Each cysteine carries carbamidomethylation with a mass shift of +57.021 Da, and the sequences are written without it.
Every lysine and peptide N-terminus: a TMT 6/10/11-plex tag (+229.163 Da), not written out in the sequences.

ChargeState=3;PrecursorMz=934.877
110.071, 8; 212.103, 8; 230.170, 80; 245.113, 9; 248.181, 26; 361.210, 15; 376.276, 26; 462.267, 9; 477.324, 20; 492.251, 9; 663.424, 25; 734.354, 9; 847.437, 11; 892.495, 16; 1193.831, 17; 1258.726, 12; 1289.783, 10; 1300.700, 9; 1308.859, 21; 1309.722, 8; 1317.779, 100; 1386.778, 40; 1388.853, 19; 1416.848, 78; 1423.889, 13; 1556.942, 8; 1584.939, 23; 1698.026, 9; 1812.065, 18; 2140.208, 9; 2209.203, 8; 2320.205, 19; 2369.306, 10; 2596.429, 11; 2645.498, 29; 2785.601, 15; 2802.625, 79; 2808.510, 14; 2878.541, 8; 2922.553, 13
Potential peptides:
#1 MMANGILKVPAINVNDSVTK (prob. 0.99)
Mods: only the fixed ones
Theoretical neutral mass: 2801.6116 Da
Share of listed intensity explained: 69%
Bonds covered: 13 of 19
Protein's organism: Homo sapiens
Precursor neutral mass: 2801.609 Da
Order not shown by the fragments: A3-G5, L7-K8, P10-A11, N15-D16, S17-V18
Fragment annotation: 376.28 -> y(1) | 477.32 -> y(2) | 663.42 -> y(4) | 892.50 -> y(6) | 1386.78 -> y(11) | 361.21 -> b(1) | 492.25 -> b(2) | 734.35 -> b(5) | 847.44 -> b(6) | 1317.78 -> b(8) | 1416.85 -> b(9) | 1584.94 -> b(11) | 1698.03 -> b(12) | 1812.07 -> b(13) | 2140.21 -> b(16) | 1289.78 -> a(8) | 1388.85 -> a(9) | 1556.94 -> a(11) | 2802.63 -> precursor | 230.17 -> tag ion

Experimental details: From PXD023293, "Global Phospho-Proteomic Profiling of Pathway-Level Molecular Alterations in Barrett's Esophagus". Biological source: Homo sapiens. The digest was prepared with trypsin. Instrument for these spectra: Q Exactive HF-X. Processing: isotope clusters collapsed and converted to charge 1; other peaks left as measured.